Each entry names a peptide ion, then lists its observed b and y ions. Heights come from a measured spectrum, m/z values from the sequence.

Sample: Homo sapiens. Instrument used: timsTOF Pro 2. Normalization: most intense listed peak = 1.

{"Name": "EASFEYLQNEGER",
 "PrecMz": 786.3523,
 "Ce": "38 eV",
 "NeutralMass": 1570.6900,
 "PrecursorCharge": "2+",
 "Mz": [361.183, 435.187, 490.226, 564.230, 604.269, 727.293, 732.327, 840.377, 845.411, 968.436, 1008.474, 1137.517, 1284.585, 1371.618],
 "int": [0.242, 0.470, 0.415, 0.687, 0.737, 0.326, 1.000, 0.271, 0.517, 0.097, 0.530, 0.305, 0.280, 0.131],
 "ann": ["y3", "b4", "y4", "b5", "y5", "b6", "y6", "b7", "y7", "b8", "y8", "y9", "y10", "y11"]}

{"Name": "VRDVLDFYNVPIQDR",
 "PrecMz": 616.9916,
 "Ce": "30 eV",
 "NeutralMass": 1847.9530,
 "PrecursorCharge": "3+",
 "Mz": [314.674, 349.695, 418.204, 470.272, 502.762, 504.761, 531.289, 561.783, 583.356, 611.317, 628.341, 690.351, 698.383, 716.385, 727.410, 841.453, 845.452, 1004.516, 1008.515, 1122.558, 1221.626],
 "int": [0.364, 0.323, 0.181, 0.176, 0.023, 0.282, 0.318, 0.318, 0.176, 0.398, 1.000, 0.302, 0.220, 0.196, 0.261, 0.222, 0.403, 0.137, 0.227, 0.677, 0.160],
 "ann": ["y5++", "b6++", "y3", "b4", "y8++", "b8++", "y4", "b9++", "b5", "b10++", "y5", "y11++", "b6", "b12++", "y6", "y7", "b7", "y8", "b8", "b9", "b10"]}

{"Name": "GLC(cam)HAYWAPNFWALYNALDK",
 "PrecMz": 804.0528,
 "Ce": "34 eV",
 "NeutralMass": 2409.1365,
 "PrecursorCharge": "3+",
 "Mz": [262.140, 444.695, 446.261, 480.213, 528.740, 539.240, 547.287, 560.304, 585.761, 620.822, 659.295, 702.303, 723.367, 726.370, 752.335, 761.888, 787.854, 836.451, 844.396, 888.382, 907.488, 925.927, 936.459, 959.419, 1018.467, 1093.568, 1120.523, 1170.515, 1240.636, 1317.583, 1354.679, 1451.732],
 "int": [0.359, 0.342, 0.331, 0.264, 0.359, 0.433, 0.317, 0.440, 0.454, 0.313, 0.672, 0.320, 0.310, 0.475, 0.352, 0.317, 0.342, 0.630, 0.275, 0.303, 1.000, 0.349, 0.127, 0.398, 0.197, 0.194, 0.201, 0.194, 0.151, 0.123, 0.127, 0.158],
 "ann": ["y2", "b7++", "y4", "b8++", "b9++", "b5", "y9++", "y5", "b10++", "y10++", "b11++", "b6", "y6", "y12++", "b12++", "y13++", "b13++", "y7", "b14++", "b7", "y8", "b15++", "y15++", "b8", "b17++", "y9", "y18++", "b10", "y10", "b11", "y11", "y12"]}

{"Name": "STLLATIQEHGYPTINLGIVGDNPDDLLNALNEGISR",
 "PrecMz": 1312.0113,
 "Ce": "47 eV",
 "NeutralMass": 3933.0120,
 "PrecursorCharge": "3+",
 "Mz": [262.151, 432.257, 561.299, 587.340, 675.342, 763.894, 788.426, 820.916, 859.463, 870.452, 906.940, 926.994, 956.474, 973.506, 1012.047, 1013.016, 1041.527, 1061.581, 1086.590, 1094.584, 1098.069, 1155.090, 1204.626, 1310.666, 1310.682, 1314.669, 1314.701, 1526.781, 1625.853, 1640.824, 1674.347],
 "int": [0.394, 0.365, 0.312, 0.371, 0.424, 0.523, 0.259, 0.429, 0.341, 0.259, 0.353, 0.776, 0.583, 0.830, 0.512, 0.741, 0.500, 0.329, 0.247, 0.394, 0.559, 0.565, 0.394, 1.000, 0.382, 0.682, 0.529, 0.294, 0.159, 0.282, 0.465],
 "ann": ["y2", "y4", "y5", "b6", "y6", "y14++", "y7", "y15++", "y8", "b16++", "y17++", "b17++", "y18++", "y9", "b19++", "y19++", "y20++", "b20++", "y10", "b10", "y21++", "y22++", "b23++", "b25++", "y25++", "b12", "y12", "y14", "b15", "y15", "y31++"]}

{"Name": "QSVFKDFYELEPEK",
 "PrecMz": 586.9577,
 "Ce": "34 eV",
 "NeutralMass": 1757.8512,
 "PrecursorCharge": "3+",
 "Mz": [276.155, 373.208, 502.251, 615.335, 649.319, 693.832, 705.357, 722.853, 744.377, 815.904, 907.441, 1054.509, 1169.536, 1297.631],
 "int": [0.412, 1.000, 0.369, 0.455, 0.701, 0.524, 0.177, 0.481, 0.396, 0.476, 0.251, 0.203, 0.487, 0.053],
 "ann": ["y2", "y3", "y4", "y5", "y10++", "b11++", "b6", "y11++", "y6", "y13++", "y7", "y8", "y9", "y10"]}

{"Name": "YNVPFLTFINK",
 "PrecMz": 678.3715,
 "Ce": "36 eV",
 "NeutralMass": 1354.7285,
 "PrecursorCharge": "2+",
 "Mz": [261.156, 278.114, 374.240, 377.182, 521.308, 622.356, 734.387, 735.440, 835.435, 882.508, 979.561, 1078.630, 1192.672],
 "int": [0.299, 0.422, 0.197, 0.353, 0.578, 0.086, 0.242, 0.983, 0.213, 0.045, 1.000, 0.180, 0.258],
 "ann": ["y2", "b2", "y3", "b3", "y4", "y5", "b6", "y6", "b7", "y7", "y8", "y9", "y10"]}

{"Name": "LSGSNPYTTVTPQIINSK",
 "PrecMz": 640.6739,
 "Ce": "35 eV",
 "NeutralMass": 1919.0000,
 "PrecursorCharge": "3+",
 "Mz": [345.177, 348.188, 400.237, 450.761, 459.220, 461.272, 556.273, 574.356, 702.414, 719.336, 799.467, 820.384, 900.515, 921.431, 999.583, 1020.500, 1100.631, 1121.547, 1201.679],
 "int": [0.342, 0.236, 0.725, 0.255, 0.215, 0.144, 0.136, 0.102, 0.104, 0.092, 1.000, 0.021, 0.687, 0.148, 0.121, 0.159, 0.140, 0.081, 0.077],
 "ann": ["b4", "y3", "y7++", "y8++", "b5", "y4", "b6", "y5", "y6", "b7", "y7", "b8", "y8", "b9", "y9", "b10", "y10", "b11", "y11"]}

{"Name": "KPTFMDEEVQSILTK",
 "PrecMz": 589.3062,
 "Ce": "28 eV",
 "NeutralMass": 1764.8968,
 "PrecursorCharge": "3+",
 "Mz": [360.673, 361.245, 474.271, 474.329, 489.715, 539.250, 561.361, 605.312, 646.795, 689.419, 703.337, 720.339, 788.488, 810.403, 849.381, 917.530, 978.424, 1046.573, 1077.492, 1205.551],
 "int": [0.512, 0.554, 0.286, 0.322, 0.435, 0.542, 1.000, 0.536, 0.440, 0.351, 0.256, 0.476, 0.589, 0.542, 0.155, 0.357, 0.958, 0.280, 0.411, 0.345],
 "ann": ["b6++", "y3", "b4", "y4", "b8++", "b9++", "y5", "b5", "b11++", "y6", "b12++", "b6", "y7", "b14++", "b7", "y8", "b8", "y9", "b9", "b10"]}

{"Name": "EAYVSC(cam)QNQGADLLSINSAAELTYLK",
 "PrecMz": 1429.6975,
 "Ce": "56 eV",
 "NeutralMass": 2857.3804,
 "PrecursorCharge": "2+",
 "Mz": [260.197, 364.150, 423.260, 637.392, 766.435, 837.472, 838.340, 908.509, 952.383, 1109.584, 1137.463, 1222.668, 1309.700, 1549.695],
 "int": [0.290, 0.414, 1.000, 0.355, 0.343, 0.604, 0.325, 0.278, 0.296, 0.053, 0.219, 0.580, 0.053, 0.166],
 "ann": ["y2", "b3", "y3", "y5", "y6", "y7", "b7", "y8", "b8", "y10", "b10", "y11", "y12", "b14"]}